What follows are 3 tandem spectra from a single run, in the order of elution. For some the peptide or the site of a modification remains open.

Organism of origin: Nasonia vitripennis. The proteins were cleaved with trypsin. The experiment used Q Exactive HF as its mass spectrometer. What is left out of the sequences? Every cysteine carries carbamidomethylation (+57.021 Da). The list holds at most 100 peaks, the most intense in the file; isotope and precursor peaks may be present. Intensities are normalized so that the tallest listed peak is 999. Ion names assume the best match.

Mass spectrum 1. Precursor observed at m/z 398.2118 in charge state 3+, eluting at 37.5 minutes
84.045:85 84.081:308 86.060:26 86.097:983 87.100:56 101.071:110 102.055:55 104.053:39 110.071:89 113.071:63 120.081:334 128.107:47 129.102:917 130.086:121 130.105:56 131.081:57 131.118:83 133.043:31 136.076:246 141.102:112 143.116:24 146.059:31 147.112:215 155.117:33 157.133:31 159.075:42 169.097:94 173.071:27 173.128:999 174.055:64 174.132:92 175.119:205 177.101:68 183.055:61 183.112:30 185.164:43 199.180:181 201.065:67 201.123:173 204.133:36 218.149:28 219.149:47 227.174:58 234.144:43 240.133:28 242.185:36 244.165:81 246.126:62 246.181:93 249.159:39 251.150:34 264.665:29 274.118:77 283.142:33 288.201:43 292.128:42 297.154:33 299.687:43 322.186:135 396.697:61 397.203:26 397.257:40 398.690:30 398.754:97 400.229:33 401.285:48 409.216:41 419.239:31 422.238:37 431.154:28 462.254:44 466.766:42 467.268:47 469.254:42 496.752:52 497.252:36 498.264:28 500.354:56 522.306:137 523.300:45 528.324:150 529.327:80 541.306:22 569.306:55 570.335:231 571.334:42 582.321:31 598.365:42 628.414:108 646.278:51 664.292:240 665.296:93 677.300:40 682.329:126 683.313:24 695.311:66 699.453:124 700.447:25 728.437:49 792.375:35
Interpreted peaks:
- y1+ +K, 147.11
- y2+ +S, 234.14
- y5+ +PDW[Dioxidation], 664.29
- y6+ +K, 792.38
- y8++ +SL, 496.75
- b2+ +TV, 201.12
- y1-H2O+, 129.10
- y1-NH3+, 130.09
- y5-H2O+, 646.28
- b2-H2O+, 183.11
- a2+, 173.13
- internal-PDW[Dioxidation], 431.15
- K-NH3 immonium, 84.08
- L/I immonium, 86.10
- L/I immonium 13C, 87.10
- y1-H2O+ 13C, 130.11
- a2+ 13C, 174.13
- y8++ 13C, 497.25
- y5+ 13C, 665.30
Match: TVSLKPDW[Dioxidation]SK
Est. probability: 75%

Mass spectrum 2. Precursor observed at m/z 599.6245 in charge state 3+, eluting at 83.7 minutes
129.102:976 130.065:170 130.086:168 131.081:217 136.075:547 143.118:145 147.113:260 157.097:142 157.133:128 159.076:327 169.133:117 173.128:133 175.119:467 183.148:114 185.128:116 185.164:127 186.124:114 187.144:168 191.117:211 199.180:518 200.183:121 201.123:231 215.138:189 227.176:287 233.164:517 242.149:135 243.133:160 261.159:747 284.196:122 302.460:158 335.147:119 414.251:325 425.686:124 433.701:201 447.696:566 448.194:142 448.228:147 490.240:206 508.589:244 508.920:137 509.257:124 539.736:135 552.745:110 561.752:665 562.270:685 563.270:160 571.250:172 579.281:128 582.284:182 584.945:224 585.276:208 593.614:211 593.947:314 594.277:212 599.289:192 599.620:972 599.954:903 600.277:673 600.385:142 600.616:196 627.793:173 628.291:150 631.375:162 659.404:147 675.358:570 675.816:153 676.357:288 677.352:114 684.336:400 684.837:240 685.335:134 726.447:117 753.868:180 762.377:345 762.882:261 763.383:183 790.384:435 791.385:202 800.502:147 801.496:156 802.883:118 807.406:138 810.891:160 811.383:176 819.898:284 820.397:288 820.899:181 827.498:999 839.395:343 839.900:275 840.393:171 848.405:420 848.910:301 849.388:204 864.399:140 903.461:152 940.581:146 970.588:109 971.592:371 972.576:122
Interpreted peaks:
- y1+ +R, 175.12
- y2+ +C, 335.15
- y3+ +L, 448.23
- y4+ +N, 562.27
- y5+ +L, 675.36
- y6+ +D, 790.38
- y7+ +I, 903.46
- y9++ +AE[Cation:K], 571.25
- y10++ +I, 627.79
- y11++ +L, 684.34
- y13++ +GV, 762.38
- y13+++, 508.59
- y14++ +D, 819.90
- y15++ +G, 848.41
- b2+ +TG, 159.08
- y11-NH3++, 675.82
- y13-NH3++, 753.87
- y14-H2O++, 810.89
- y14-NH3++, 811.38
- y15-H2O++, 839.40
- a2+, 131.08
- precursor-H2O+++, 593.61
- precursor-NH3+++, 593.95
- precursor+++, 599.62
- y13+++ 13C, 508.92
- y13+++ 13C2, 509.26
- y4+ 13C, 563.27
- precursor-NH3+++ 13C, 594.28
- precursor+++ 13C, 599.95
- y10++ 13C, 628.29
- y5+ 13C, 676.36
- y11++ 13C, 684.84
- y11++ 13C2, 685.34
- y13++ 13C, 762.88
- y13++ 13C2, 763.38
- y6+ 13C, 791.39
- y14++ 13C, 820.40
- y14++ 13C2, 820.90
- y15-H2O++ 13C, 839.90
- y15++ 13C, 848.91
Match: TGDGVLIAEIDLNLCR and a potassium ion in place of a proton (+37.956 Da), position not fixed by the fragments
Est. probability: 90%
Source protein: Beta-ureidopropionase (100113520, A0A7M7G525)

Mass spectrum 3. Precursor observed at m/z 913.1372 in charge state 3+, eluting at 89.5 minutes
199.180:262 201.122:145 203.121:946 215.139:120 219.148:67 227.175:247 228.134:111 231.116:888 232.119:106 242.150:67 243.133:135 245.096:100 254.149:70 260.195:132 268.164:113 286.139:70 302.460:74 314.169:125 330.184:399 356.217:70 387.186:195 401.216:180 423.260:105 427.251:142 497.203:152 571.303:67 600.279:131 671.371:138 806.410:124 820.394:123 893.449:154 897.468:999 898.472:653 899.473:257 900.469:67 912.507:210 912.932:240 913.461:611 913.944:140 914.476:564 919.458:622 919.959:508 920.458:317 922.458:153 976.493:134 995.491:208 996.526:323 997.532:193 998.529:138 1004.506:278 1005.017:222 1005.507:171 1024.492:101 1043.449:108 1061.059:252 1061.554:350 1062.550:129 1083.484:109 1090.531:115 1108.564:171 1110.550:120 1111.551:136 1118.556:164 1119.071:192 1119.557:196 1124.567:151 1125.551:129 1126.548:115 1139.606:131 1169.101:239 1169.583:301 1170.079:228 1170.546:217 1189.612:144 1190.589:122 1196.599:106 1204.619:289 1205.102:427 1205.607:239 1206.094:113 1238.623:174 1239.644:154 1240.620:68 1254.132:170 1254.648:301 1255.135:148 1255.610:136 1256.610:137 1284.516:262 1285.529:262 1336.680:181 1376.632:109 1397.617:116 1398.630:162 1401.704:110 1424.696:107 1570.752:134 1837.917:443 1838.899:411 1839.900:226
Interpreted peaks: no assignments
Match: no confident match